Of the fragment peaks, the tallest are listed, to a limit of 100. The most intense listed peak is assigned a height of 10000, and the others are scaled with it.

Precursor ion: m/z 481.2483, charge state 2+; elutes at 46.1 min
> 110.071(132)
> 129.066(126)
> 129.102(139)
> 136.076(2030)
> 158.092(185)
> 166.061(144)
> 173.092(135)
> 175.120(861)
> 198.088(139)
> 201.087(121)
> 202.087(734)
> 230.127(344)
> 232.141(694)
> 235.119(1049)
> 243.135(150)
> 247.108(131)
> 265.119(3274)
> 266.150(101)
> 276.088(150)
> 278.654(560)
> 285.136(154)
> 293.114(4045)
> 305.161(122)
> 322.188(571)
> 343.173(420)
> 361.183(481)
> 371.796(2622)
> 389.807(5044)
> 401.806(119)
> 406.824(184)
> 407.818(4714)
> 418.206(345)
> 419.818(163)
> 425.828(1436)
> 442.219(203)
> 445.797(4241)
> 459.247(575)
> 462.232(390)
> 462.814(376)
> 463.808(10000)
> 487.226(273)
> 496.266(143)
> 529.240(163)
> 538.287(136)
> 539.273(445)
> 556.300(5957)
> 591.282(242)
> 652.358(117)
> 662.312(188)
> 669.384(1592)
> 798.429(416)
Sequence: YEIPHFR
Estimated probability: 0.99
Modifications: none; Formula: C46H64N12O11; Calculated monoisotopic mass: 960.4818 Da; Share of listed intensity explained: 37%; Bonds covered: 6 of 6; From protein: Protein PHTF1 (PHTF1, Q9UMS5); Species: Homo sapiens; Measured neutral mass: 960.482 Da
Ions assigned: y1 (175.120), y2 (322.188), y3 (459.247), y4 (556.300), y4^2 (278.654), y5 (669.384), y6 (798.429), b2 (293.114), y1-NH3 (158.092), y2-NH3 (305.161), y3-NH3 (442.219), y4-H2O (538.287), y4-NH3 (539.273), y5-NH3 (652.358), a2 (265.119), imm(H) (110.071), imm(Y) (136.076)

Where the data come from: Organism: Homo sapiens. The digest was prepared with trypsin. How were the ions fragmented? By HCD.